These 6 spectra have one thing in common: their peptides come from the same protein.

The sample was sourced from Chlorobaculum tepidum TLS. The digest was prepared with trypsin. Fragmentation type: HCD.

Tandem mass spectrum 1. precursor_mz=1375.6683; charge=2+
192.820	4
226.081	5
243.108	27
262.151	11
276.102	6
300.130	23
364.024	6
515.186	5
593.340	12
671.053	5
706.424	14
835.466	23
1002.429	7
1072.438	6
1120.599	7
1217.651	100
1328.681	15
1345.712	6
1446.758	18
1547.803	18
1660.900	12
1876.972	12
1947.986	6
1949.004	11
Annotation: 262.151 = y2, 593.340 = y5, 706.424 = y6, 835.466 = y7, 1120.599 = y10, 1217.651 = y11, 1345.712 = y12, 1446.758 = y13, 1547.803 = y14, 1660.900 = y15, 1876.972 = y17, 1947.986 = y18, 243.108 = b2, 300.130 = b3, 1328.681 = y12-NH3, 226.081 = b2-NH3, 1072.438 = b11-H2O, 276.102 = int SGM, 1949.004 = y18 isotope
Peptide: NQGIDSGMASELTTQPGLDEIFALSR
Confidence: 0.99

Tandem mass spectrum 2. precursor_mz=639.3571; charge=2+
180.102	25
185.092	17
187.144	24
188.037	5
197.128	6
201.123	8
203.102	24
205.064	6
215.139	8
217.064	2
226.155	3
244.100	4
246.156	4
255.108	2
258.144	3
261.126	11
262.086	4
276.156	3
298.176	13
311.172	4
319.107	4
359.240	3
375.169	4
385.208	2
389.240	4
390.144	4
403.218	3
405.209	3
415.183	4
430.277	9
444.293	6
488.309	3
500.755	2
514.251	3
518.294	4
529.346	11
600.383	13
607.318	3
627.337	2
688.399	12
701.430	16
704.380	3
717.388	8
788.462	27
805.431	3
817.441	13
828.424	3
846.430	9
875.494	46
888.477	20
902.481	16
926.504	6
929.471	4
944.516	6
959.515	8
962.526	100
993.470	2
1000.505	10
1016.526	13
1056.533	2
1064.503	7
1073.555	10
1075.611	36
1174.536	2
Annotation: 246.156 = y2, 359.240 = y3, 430.277 = y4, 529.346 = y5, 600.383 = y6, 701.430 = y7, 788.462 = y8, 875.494 = y9, 962.526 = y10, 1075.611 = y11, 203.102 = b2, 403.218 = b4, 944.516 = y10-H2O, 185.092 = b2-H2O, 298.176 = b3-H2O, 385.208 = b4-H2O, 201.123 = int IS
Peptide: TTISSSTAVALAR
Confidence: 0.99
Probably mixed in: TIAM[Oxidation]EGTDGLVR/2 at m/z 639.82, with 215.139 = b2, 444.293 = y4, 717.388 = y7, 846.430 = y8, 993.470 = y9, 1064.503 = y10

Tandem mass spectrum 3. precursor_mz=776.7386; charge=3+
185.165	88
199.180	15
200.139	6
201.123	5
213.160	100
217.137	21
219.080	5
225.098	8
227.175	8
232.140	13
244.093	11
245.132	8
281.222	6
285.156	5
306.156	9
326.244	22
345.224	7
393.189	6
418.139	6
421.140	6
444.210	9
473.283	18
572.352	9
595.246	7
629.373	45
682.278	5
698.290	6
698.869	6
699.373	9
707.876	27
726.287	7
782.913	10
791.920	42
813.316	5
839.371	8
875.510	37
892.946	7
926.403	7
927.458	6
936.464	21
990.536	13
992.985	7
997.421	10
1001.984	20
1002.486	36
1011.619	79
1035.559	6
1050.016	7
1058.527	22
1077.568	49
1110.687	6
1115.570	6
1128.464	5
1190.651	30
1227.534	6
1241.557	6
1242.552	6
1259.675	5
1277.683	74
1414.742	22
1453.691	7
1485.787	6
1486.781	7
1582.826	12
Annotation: 232.140 = y2, 345.224 = y3, 473.283 = y4, 572.352 = y5, 629.373 = y6, 875.510 = y8, 990.536 = y9, 1077.568 = y10, 1190.651 = y11, 1277.683 = y12, 1414.742 = y13, 707.876 = y13^2, 1485.787 = y14, 1582.826 = y15, 791.920 = y15^2, 892.946 = y17^2, 936.464 = y18^2, 1001.984 = y19^2, 1058.527 = y20^2, 213.160 = b2, 326.244 = b3, 1453.691 = b14, 1259.675 = y12-H2O, 698.869 = y13-H2O^2, 782.913 = y15-H2O^2, 927.458 = y18-H2O^2, 992.985 = y19-H2O^2, 1050.016 = y20-NH3^2, 185.165 = a2, 199.180 = int LI-CO, 201.123 = int SL, 217.137 = int IM-CO, 219.080 = int MS, 225.098 = int HS, 227.175 = int LI, 245.132 = int IM, 285.156 = int GVQ, 306.156 = int PAH, 393.189 = int PAHS, 421.140 = int MSSD, 699.373 = y13-H2O^2 isotope, 1002.486 = y19^2 isotope, 1486.781 = y14 isotope
Peptide: VLIMSSDPAHSLSDVFGVQIGR
Confidence: 0.99

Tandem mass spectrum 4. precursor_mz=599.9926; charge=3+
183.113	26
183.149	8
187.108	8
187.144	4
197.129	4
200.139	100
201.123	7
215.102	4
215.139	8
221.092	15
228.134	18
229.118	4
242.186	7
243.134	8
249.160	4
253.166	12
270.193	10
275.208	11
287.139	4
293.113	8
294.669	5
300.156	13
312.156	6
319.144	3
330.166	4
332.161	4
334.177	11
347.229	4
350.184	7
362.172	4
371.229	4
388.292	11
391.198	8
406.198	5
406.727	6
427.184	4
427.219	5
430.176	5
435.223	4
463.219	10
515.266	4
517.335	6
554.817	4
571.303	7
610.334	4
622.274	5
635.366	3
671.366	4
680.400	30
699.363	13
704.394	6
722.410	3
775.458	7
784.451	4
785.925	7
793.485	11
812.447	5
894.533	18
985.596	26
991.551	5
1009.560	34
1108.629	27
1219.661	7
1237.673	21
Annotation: 275.208 = y2, 388.292 = y3, 517.335 = y4, 680.400 = y5, 793.485 = y6, 894.533 = y7, 1009.560 = y8, 1108.629 = y9, 554.817 = y9^2, 1237.673 = y10, 704.394 = y12^2, 785.925 = y13^2, 228.134 = b2, 391.198 = b3, 991.551 = y8-H2O, 1219.661 = y10-H2O, 610.334 = y10-H2O^2, 200.139 = a2, 187.108 = int VD-CO, 187.144 = int TI-CO, 197.129 = int TI-H2O, 201.123 = int EV-CO, 215.102 = int VD, 215.139 = int TI, 221.092 = int YG, 229.118 = int EV, 242.186 = int LK, 243.134 = int LE, 293.113 = int YE, 300.156 = int GLE, 312.156 = int DTI-H2O, 330.166 = int DTI, 334.177 = int LYG, 371.229 = int ELK, 406.198 = int IYE, 463.219 = int YGLE
Peptide: NLYGLEVDTIYELKK
Confidence: 0.99
Probably mixed in: LRPGM[Oxidation]QIPLSELVTVK/3 at m/z 599.68, with 270.193 = b2, 347.229 = y3, 571.303 = b5, 699.363 = b6, 775.458 = y7, 812.447 = b7, 985.596 = y9

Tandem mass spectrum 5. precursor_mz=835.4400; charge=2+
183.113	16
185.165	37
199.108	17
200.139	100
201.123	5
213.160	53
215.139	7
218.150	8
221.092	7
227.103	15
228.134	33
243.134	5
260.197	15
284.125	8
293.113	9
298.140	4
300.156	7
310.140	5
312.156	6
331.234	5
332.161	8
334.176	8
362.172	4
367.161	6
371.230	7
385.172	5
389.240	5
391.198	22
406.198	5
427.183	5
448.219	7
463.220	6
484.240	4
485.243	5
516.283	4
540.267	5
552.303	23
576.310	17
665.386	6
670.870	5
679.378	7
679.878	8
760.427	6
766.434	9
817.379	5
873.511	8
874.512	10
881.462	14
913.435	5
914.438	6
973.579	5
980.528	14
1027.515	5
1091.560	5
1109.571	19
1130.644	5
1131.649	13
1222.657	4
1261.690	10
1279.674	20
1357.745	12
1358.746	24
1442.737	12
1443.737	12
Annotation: 260.197 = y2, 389.240 = y3, 552.303 = y4, 665.386 = y5, 766.434 = y6, 881.462 = y7, 980.528 = y8, 1109.571 = y9, 1222.657 = y10, 1279.674 = y11, 1442.737 = y12, 228.134 = b2, 391.198 = b3, 448.219 = b4, 371.230 = y3-H2O, 1091.560 = y9-H2O, 200.139 = a2, 215.139 = int TI, 221.092 = int YG, 243.134 = int LE, 293.113 = int YE, 300.156 = int GLE, 334.176 = int LYG, 406.198 = int IYE, 463.220 = int YGLE, 1443.737 = y12 isotope
Peptide: NLYGLEVDTIYELK
Confidence: 0.99

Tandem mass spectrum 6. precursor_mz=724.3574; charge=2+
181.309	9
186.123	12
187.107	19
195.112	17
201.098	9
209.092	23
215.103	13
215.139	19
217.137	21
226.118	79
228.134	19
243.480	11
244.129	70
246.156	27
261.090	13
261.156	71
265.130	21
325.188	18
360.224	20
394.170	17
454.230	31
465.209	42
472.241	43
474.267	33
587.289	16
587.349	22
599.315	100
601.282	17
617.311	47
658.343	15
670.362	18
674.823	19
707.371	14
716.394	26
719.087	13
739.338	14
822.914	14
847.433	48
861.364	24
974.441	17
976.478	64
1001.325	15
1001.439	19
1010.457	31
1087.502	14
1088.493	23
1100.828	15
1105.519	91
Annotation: 261.156 = y2, 360.224 = y3, 474.267 = y4, 587.349 = y5, 716.394 = y6, 847.433 = y7, 976.478 = y8, 1105.519 = y9, 617.311 = y10^2, 674.823 = y11^2, 215.103 = b2, 472.241 = b4, 601.282 = b5, 861.364 = b7, 974.441 = b8, 1088.493 = b9, 244.129 = y2-NH3, 1087.502 = y9-H2O, 325.188 = b3-H2O, 454.230 = b4-H2O, 187.107 = a2, 228.134 = int LN, 261.090 = int EM
Peptide: VDKEEMELNVNK
Confidence: 0.99

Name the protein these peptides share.
arsenite-transporting ATPase (CT0348, Q8KFH8).

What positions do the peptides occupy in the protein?
TTISSSTAVALAR (30-42), VLIMSSDPAHSLSDVFGVQIGR (47-68), NLYGLEVDTIYELK (77-90), NLYGLEVDTIYELKK (77-91), NQGIDSGMASELTTQPGLDEIFALSR (106-131), VDKEEMELNVNK (411-422).

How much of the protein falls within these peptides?
Sequence coverage is 20% (88 of 436 residues).